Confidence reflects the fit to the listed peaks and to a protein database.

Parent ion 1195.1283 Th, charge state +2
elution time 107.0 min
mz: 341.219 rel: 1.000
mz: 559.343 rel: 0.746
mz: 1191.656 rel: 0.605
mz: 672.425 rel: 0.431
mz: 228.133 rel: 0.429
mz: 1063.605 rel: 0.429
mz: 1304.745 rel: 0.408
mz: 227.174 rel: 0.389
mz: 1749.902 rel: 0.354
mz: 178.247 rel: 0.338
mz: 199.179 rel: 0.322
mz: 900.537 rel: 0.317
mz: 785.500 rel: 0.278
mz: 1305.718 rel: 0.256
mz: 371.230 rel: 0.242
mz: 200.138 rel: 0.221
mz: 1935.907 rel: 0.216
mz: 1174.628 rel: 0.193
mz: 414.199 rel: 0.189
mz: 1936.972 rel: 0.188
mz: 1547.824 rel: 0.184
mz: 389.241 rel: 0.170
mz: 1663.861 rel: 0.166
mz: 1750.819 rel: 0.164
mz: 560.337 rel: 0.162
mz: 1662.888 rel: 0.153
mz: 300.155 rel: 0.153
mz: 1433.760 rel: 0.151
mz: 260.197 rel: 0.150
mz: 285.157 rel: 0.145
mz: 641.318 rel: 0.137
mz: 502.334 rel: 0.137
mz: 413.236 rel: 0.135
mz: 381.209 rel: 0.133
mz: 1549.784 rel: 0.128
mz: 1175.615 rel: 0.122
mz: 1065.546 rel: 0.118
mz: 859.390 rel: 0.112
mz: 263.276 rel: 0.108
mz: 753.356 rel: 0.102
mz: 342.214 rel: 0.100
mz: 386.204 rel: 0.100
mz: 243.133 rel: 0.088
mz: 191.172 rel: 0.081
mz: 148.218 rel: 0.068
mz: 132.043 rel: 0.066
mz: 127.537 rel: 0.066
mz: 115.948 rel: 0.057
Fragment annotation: [(260.197, "y2"), (389.241, "y3"), (559.343, "y5"), (672.425, "y6"), (785.500, "y7"), (900.537, "y8"), (1063.605, "y9"), (1191.656, "y10"), (1304.745, "y11"), (1547.824, "y13"), (1662.888, "y14"), (1749.902, "y15"), (227.174, "b2"), (341.219, "b3"), (371.230, "y3-H2O"), (1174.628, "y10-NH3"), (199.179, "a2"), (200.138, "int. IN-CO"), (228.133, "int. IN"), (243.133, "int. EI"), (285.157, "int. NLG"), (300.155, "int. LGE"), (413.236, "int. LGLE"), (414.199, "int. NLGE")]
Candidates:
- IINLGESDNEIQYDILGLEIK (secure)
Modifications: none; Precursor error: -0.2 ppm; Intensity explained: 70%; Backbone bonds with an ion: 14 of 20; Neutral mass: 2388.242 Da

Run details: The sample: organism: Saccharomyces cerevisiae. Proteolysis: trypsin. Fragmentation | HCD.